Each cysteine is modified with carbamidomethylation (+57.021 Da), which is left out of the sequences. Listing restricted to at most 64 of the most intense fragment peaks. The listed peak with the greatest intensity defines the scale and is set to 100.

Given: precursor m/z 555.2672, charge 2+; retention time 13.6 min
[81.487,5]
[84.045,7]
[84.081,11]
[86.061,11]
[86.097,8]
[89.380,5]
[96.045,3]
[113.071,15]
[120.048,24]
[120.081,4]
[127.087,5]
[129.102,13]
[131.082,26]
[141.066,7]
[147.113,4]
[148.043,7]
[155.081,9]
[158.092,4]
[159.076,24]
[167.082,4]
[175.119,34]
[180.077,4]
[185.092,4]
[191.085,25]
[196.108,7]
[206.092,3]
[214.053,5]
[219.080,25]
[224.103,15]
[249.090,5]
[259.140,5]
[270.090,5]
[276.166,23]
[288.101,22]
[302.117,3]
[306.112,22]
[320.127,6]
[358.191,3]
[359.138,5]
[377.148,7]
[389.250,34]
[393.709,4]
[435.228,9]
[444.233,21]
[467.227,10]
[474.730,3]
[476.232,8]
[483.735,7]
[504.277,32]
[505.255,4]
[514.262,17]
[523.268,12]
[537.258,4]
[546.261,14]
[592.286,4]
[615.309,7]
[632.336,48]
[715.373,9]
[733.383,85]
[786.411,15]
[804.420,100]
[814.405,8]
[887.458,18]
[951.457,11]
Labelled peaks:
175.119 y1
276.166 y2
389.250 y3
504.277 y4
632.336 y5
733.383 y6
804.420 y7
951.457 y8
476.232 y8(2+)
159.076 b2
306.112 b3
377.148 b4
158.092 y1-17
259.140 y2-17
615.309 y5-17
715.373 y6-18
358.191 y6-18(2+)
786.411 y7-18
393.709 y7-18(2+)
887.458 y8-64
444.233 y8-64(2+)
467.227 y8-18(2+)
141.066 b2-18
288.101 b3-18
359.138 b4-18
131.082 a2
523.268 p-64(2+)
546.261 p-18(2+)
191.085 internal M[+15.9949]A-28
219.080 internal M[+15.9949]A
249.090 internal TM[+15.9949]
302.117 internal TM[+15.9949]A-18
320.127 internal TM[+15.9949]A
84.045 imm Q-17
86.097 imm L/I
ID: GTM[+15.9949]ATQDLTR
Estimated confidence: near certain
Modified residues: oxidation on M3; Formula: C43H76N14O18S; Calculated mass: 1108.5183 Da; Precursor error: +1.4 ppm; Bonds covered: 8 of 9; Precursor neutral mass: 1108.520 Da; Order not shown by the fragments: G1-T2

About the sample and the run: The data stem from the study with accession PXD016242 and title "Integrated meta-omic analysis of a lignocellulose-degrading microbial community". The sample: organism: SEM1b microbial consortium (Ruminiclostridium thermocellum, Coprothermobacter proteolyticus, Methanothermobacter thermautotrophicus and others); material: cells from culture; medium: spruce cellulose medium; time: 23 h. The protease here was trypsin. Fragment spectra were generated by HCD and measured on Q Exactive.